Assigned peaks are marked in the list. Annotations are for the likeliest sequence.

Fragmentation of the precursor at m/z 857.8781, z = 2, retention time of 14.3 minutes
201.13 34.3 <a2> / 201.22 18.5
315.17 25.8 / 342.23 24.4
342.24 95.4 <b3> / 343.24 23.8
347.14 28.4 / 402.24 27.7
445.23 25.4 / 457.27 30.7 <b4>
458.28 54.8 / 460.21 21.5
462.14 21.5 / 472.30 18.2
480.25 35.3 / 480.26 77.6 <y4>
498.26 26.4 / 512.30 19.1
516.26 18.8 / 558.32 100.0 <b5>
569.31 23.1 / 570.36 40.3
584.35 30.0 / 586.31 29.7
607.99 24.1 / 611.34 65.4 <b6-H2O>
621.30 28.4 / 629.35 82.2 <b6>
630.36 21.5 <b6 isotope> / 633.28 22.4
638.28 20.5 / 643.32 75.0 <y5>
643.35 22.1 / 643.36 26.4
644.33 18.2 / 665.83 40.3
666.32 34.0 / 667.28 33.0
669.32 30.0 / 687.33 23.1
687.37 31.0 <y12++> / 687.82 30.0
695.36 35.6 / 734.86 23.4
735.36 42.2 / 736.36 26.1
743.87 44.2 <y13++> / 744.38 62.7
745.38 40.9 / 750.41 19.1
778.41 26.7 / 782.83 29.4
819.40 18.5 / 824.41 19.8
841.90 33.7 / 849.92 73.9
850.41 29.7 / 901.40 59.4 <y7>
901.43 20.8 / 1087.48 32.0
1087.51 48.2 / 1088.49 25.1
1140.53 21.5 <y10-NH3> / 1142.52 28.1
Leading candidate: DILDTAGQEEYSAM[+15.9949]R, secure
Formula: C70H111N19O29S | Monoisotopic mass: 1713.7516 Da | Matched intensity: 33% | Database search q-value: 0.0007 | Order not shown by the fragments: D1-I2, G7-Q8, S12-R15

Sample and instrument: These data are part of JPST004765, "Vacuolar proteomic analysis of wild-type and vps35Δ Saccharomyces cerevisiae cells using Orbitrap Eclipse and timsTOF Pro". organism=Saccharomyces cerevisiae. Label-free proteomics of vacuoles isolated from wild-type and vps35Δ (retromer-deficient) Saccharomyces cerevisiae BY4741 cells harvested at stationary phase. The aim is to identify retromer cargoes that accumulate on vacuoles when retromer fails and that promote vacuolar membrane curvature linked to lipid droplet degradation. Sample details: strain: BY4741; material: isolated vacuoles; genotype: wild type; time: stationary phase. For digestion, trypsin was used. MS2 resolution: low (0.5 m/z tolerance).